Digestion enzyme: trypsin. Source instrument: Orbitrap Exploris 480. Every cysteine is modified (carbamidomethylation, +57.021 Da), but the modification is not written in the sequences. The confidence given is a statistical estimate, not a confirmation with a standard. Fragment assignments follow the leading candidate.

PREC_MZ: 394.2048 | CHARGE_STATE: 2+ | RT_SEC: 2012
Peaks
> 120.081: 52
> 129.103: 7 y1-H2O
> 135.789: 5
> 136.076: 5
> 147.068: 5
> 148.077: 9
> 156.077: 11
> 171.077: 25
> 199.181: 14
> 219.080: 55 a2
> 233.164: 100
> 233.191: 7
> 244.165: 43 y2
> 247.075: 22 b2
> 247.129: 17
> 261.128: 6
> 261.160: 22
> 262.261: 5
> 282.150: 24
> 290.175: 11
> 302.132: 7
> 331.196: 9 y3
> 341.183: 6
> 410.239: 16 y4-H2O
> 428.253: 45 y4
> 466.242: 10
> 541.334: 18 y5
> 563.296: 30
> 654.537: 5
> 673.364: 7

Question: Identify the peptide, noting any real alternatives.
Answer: DMIPSPK - near certain, 98%

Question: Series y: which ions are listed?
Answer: y2, y3, y4 and y5.

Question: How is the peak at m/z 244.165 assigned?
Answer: That's y2 at m/z 244.165, in other words the last 2 residues (PK), charge 1+.

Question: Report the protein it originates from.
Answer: 2,3-bisphosphoglycerate-independent phosphoglycerate mutase (AO090005001300, Q2UQD0, Aspergillus oryzae), residues 363 to 369.